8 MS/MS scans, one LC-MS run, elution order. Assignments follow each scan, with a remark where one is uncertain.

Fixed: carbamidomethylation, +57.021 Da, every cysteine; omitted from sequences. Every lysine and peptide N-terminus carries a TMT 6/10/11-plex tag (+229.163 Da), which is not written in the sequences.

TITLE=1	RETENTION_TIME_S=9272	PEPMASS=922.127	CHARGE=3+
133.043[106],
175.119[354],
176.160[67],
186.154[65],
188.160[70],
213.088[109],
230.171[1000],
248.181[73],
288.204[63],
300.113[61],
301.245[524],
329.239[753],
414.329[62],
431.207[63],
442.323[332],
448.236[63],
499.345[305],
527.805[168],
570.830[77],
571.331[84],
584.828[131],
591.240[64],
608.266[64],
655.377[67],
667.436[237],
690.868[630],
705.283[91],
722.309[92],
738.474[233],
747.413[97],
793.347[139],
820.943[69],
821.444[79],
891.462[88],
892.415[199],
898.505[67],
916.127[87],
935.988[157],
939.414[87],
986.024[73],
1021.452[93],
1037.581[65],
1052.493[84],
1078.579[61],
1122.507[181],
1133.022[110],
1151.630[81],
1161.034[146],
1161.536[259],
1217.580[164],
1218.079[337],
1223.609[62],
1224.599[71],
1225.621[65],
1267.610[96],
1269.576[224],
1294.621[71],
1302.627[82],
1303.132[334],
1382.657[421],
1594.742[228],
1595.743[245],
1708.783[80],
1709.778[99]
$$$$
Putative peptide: VLGPAACRNPDIFTEVANCCIR isolated at M+2
How sure: 0.99
Assignments: 230.171 = intact tag | 329.239 = b1 | 690.868 = b11++ | 301.245 = a1 | 1382.657 = y11 | 175.119 = y1 | 1218.079 = y21++ M+1 | 442.323 = b2 | 499.345 = b3 | 1161.536 = y20++ M+1 | 1595.743 = y13 M+1 | 667.436 = b5 | 738.474 = b6 | 1594.742 = y13 | 1269.576 = y10 | 892.415 = y7 | 1122.507 = y9 | 527.805 = b8++ | 1217.580 = y21++ | 935.988 = b15++ | 1161.034 = y20++ | 793.347 = y6 | 584.828 = b9++ | 213.088 = int. PD | 133.043 = C(cam) immonium | 1709.778 = y14 M+1 | 747.413 = b12++ | 1021.452 = y8 | 722.309 = y5 | 705.283 = y5-NH3 | 1151.630 = b9-NH3 | 1708.783 = y14 | 821.444 = b13++ M+1 | 820.943 = b13++ | 898.505 = b7 | 1037.581 = b8-NH3 | 608.266 = y4 | 591.240 = y4-NH3 | 448.236 = y3 | 288.204 = y2 | 431.207 = y3-NH3 | 414.329 = a2

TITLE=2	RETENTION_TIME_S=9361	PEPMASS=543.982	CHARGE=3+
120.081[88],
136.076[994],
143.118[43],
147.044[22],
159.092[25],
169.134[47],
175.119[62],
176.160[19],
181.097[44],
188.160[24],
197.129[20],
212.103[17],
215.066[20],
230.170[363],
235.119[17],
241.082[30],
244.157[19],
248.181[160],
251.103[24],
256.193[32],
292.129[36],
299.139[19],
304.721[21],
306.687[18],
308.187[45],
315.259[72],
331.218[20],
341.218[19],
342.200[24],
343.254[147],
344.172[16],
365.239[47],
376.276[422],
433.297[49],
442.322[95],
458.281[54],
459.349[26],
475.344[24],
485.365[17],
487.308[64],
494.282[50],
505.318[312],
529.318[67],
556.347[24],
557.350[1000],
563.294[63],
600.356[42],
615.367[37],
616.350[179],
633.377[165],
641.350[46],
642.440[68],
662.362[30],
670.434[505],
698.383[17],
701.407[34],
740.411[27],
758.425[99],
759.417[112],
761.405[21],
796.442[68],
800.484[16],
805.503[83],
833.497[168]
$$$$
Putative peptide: LVDLYYQEK isolated at M+1
How sure: 0.99
Assignments: 557.350 = b3 | 136.076 = Y immonium | 670.434 = b4 | 376.276 = y1 | 230.170 = intact tag | 505.318 = y2 | 616.350 = y3-NH3 | 833.497 = b5 | 633.377 = y3 | 343.254 = b1 | 442.322 = b2 | 805.503 = a5 | 315.259 = a1 | 796.442 = y4 | 642.440 = a4 | 487.308 = y2-H2O | 308.187 = y3-H2O++ | 615.367 = y3-H2O | 292.129 = int. YQ | 244.157 = y2-H2O++

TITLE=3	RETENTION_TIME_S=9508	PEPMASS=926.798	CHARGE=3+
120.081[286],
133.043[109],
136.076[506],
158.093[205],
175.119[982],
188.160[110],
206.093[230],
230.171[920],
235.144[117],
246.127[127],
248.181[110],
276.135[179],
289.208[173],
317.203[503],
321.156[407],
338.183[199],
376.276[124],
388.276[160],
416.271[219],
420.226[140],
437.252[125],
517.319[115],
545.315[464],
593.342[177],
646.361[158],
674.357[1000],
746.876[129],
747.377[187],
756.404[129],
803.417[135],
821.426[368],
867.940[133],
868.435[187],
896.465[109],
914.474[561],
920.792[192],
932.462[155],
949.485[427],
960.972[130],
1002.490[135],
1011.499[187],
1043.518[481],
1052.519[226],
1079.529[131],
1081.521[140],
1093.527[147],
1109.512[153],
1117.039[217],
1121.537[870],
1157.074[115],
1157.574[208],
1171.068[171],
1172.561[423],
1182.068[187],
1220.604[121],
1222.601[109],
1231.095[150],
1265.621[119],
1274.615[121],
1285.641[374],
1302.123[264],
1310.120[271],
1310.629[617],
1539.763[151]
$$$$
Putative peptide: SVEEFQCLNRIEEGTYGVVYR isolated at M+1
How sure: 0.99
Assignments: 674.357 = b4 | 175.119 = y1 | 230.171 = intact tag | 1121.537 = b17++ | 914.474 = y8 | 136.076 = Y immonium | 317.203 = b1 | 1043.518 = y9 | 545.315 = b3 | 949.485 = b6 | 1172.561 = y10 | 321.156 = y2-NH3 | 1285.641 = y11 | 821.426 = b5 | 120.081 = F immonium | 1052.519 = y17++ | 416.271 = b2 | 1117.039 = y18++ | 158.093 = y1-NH3 | 338.183 = y2 | 920.792 = p-NH3+++ | 747.377 = b10++ M+1 | 1011.499 = b15++ | 868.435 = b12++ M+1 | 276.135 = int. FQ | 593.342 = y5 | 289.208 = a1 | 1171.068 = b18++ | 388.276 = a2 | 646.361 = a4 | 932.462 = b13++ | 1109.512 = b7 | 1231.095 = y20++ | 420.226 = y3-NH3 | 1081.521 = a7 | 1002.490 = b15-H2O++ | 803.417 = b11++ | 867.940 = b12++ | 960.972 = b14++ | 756.404 = y6 | 746.876 = b10++ | 437.252 = y3 | 1220.604 = b19++ | 517.319 = a3 | 1222.601 = b8 | 896.465 = y8-H2O | 133.043 = C(cam) immonium

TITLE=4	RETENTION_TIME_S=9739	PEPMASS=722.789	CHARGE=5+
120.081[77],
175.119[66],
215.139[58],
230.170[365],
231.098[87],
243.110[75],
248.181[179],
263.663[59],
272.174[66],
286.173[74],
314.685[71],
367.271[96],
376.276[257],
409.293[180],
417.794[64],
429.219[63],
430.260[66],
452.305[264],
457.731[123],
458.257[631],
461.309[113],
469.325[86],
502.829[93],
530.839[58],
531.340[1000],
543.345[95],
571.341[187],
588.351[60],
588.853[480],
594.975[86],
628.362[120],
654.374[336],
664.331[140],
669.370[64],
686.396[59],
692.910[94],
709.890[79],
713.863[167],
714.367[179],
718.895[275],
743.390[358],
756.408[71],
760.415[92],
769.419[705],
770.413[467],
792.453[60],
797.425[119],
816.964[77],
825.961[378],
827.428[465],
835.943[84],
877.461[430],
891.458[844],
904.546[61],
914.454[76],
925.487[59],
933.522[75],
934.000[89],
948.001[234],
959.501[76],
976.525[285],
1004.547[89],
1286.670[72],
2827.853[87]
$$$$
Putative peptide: GGNIGDGGGAADRVINQILTEM[+15.9949]DGMSTKK isolated at M+1
How sure: 0.65
Close rivals: GGNIGDGGGAADRVINQILTEMDGM[+15.9949]STKK isolated at M+1, probability 0.35
Assignments (top candidate): 891.458 = b17++ | 458.257 = b3 | 770.413 = b15++ | 827.428 = b16++ | 230.170 = intact tag | 743.390 = b6 | 452.305 = y4-H2O++ | 376.276 = y1 | 948.001 = b18++ | 571.341 = b4 | 714.367 = b14++ M+1 | 713.863 = b14++ | 664.331 = b13++ | 628.362 = b5 | 461.309 = y4++ | 367.271 = y2++ | 543.345 = a4 | 1004.547 = b19++ | 914.454 = b9 | 243.110 = int. GGGA | 430.260 = a3 | 417.794 = y3++

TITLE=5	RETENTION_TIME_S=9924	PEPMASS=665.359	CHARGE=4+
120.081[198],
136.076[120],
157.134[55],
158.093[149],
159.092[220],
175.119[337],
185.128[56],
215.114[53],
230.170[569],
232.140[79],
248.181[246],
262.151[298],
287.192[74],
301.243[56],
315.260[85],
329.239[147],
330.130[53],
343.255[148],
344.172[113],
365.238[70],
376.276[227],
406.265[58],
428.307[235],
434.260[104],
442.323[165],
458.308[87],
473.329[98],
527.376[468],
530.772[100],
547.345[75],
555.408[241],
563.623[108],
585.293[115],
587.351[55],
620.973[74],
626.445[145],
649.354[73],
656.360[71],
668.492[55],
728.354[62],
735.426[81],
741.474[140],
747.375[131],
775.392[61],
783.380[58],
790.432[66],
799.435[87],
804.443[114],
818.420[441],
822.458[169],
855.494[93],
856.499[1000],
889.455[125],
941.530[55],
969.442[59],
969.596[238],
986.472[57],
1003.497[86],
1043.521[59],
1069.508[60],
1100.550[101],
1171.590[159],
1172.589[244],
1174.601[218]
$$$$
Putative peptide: LVIIEGDLER[+0.9840]TEERAELAESR
How sure: 0.70
Close rivals: LVIIEGDLERTEERAELAESR isolated at M+1, probability 0.05; anything else, probability 0.25
Assignments (top candidate): 230.170 = intact tag | 175.119 = y1 | 262.151 = y2 | 555.408 = b3 | 442.323 = b2 | 158.093 = y1-NH3 | 343.255 = b1 | 344.172 = y6-NH3++ | 1100.550 = y19-NH3++ | 530.772 = y9++ | 315.260 = a1 | 735.426 = b11++ | 775.392 = y7 | 1043.521 = y9-NH3 | 668.492 = b4

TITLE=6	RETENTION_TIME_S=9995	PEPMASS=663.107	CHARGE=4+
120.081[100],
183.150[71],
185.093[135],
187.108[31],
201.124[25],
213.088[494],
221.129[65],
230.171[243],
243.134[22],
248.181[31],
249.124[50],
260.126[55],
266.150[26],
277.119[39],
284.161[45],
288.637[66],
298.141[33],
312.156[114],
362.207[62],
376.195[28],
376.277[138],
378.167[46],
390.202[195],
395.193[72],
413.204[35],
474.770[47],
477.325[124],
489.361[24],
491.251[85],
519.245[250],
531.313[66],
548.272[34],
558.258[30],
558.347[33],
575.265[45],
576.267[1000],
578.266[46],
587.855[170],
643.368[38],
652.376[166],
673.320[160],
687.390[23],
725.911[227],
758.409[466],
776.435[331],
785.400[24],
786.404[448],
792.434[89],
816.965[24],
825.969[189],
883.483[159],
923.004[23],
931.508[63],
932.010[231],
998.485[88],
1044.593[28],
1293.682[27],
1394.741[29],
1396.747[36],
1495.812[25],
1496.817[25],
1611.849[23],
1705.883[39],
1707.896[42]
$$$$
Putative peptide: CEGPIPDVTFELLREGETK isolated at M+1
How sure: 0.99
Assignments: 576.267 = b3 | 213.088 = int. PD | 758.409 = a5 | 786.404 = b5 | 776.435 = y11++ | 519.245 = b2 | 230.171 = intact tag | 932.010 = y14++ | 725.911 = y10++ | 390.202 = b1 | 825.969 = y12++ | 587.855 = y8++ | 652.376 = y9++ | 673.320 = b4 | 883.483 = y13++ | 376.277 = y1 | 185.093 = int. PD-CO | 477.325 = y2 | 312.156 = int. PDV | 120.081 = F immonium | 792.434 = y5 | 998.485 = b7 | 491.251 = a2 | 531.313 = y7++ | 221.129 = int. TF-CO | 931.508 = y6-NH3 | 362.207 = a1 | 249.124 = int. TF | 474.770 = y6++ | 378.167 = int. TFE | 277.119 = int. FE | 643.368 = y9-H2O++ | 413.204 = int. PDVT | 548.272 = a3 | 558.258 = b3-H2O | 1044.593 = y7-NH3 | 201.124 = int. VT | 816.965 = y12-H2O++ | 923.004 = y14-H2O++ | 243.134 = int. EL

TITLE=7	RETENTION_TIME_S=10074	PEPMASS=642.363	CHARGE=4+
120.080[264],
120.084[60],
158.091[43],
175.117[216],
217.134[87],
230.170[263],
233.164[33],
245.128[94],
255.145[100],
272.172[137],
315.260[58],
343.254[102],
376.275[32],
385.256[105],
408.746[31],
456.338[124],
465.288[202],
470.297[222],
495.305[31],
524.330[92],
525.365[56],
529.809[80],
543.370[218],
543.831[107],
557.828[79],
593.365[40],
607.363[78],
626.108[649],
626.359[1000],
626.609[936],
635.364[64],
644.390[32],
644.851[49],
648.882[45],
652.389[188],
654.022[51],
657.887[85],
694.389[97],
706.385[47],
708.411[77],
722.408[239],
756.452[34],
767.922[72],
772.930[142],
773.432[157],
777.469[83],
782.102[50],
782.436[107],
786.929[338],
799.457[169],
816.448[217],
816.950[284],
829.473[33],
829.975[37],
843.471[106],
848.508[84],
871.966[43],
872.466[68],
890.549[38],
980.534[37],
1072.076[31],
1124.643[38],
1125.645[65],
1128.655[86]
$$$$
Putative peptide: LLSPFM[+15.9949]PFVTEELFQRLPR isolated at M+1
How sure: 0.80
Close rivals: LLSP[+15.9949]FMPFVTEELFQRLPR isolated at M+1, probability 0.10
Assignments (top candidate): 626.359 = p-CH4SO++++ M+1 | 626.609 = p-CH4SO++++ M+2 | 626.108 = p-CH4SO++++ | 816.950 = y13++ M+1 | 120.080 = F immonium | 230.170 = intact tag | 543.370 = b3 | 816.448 = y13++ | 175.117 = y1 | 465.288 = y7++ | 652.389 = y5-NH3 | 799.457 = y6-NH3 | 272.172 = y2 | 456.338 = b2 | 385.256 = y3 | 343.254 = b1 | 255.145 = y2-NH3 | 694.389 = y11++ | 524.330 = y4-NH3 | 529.809 = y8++ | 767.922 = y12++ | 315.260 = a1 | 525.365 = b3-H2O | 644.851 = y10++ | 158.091 = y1-NH3 | 495.305 = int. QRLP | 408.746 = y6++

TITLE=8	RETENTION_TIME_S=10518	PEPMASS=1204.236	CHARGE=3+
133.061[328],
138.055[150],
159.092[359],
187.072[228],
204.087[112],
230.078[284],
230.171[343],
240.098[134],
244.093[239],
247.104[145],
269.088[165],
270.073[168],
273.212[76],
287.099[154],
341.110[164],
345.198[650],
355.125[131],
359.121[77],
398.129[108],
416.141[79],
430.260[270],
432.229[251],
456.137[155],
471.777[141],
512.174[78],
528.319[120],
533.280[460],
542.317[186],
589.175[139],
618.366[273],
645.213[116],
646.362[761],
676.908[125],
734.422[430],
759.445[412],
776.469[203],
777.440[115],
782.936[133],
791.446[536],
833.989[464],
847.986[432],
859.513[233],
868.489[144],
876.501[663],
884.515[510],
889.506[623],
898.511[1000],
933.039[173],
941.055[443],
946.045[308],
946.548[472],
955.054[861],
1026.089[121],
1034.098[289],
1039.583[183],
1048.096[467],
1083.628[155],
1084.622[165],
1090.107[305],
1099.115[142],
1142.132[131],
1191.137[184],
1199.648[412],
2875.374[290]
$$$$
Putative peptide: DSTLIM[+15.9949]QLLRDNLTLWTSDQQDDDGGEGNN isolated at M+1
How sure: 0.55
Close rivals: anything else, probability 0.45
Assignments: 646.362 = b4 | 345.198 = b1 | 533.280 = b3 | 759.445 = b5 | 159.092 = W immonium | 230.171 = intact tag | 133.061 = y1 | 230.078 = y2-NH3 | 618.366 = a4 | 432.229 = b2 | 244.093 = int. GGE | 1084.622 = b8-CH4SO M+1 | 1083.628 = b8-CH4SO | 287.099 = y3-NH3 | 247.104 = y2 | 645.213 = y7-NH3 | 416.141 = y4-NH3 | 359.121 = int. QDD

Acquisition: Origin (species): Homo sapiens. Proteogenomic study of lung adenocarcinoma in never-smokers lacking EGFR and ALK alterations, integrating genome, transcriptome and TMT-based proteome and phosphoproteome of tumors and adjacent normal tissue. Tumors were classified into proliferation, immune, angiogenesis and metabolism subgroups with distinct outcomes. Each run is one high-pH fraction of a TMT 10-plex set mixing several patients' samples. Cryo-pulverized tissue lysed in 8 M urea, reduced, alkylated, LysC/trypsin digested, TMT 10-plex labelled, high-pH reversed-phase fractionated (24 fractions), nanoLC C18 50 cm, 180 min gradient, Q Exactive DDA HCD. Experimental condition: material: lung tissue; clinical group: never-smoker lung adenocarcinoma without EGFR or ALK alteration; extract: tryptic peptides, high-pH reversed-phase fraction, global proteome; fraction: 7. Protease for the digest: trypsin. The instrument was Q Exactive, and the fragmentation method was HCD.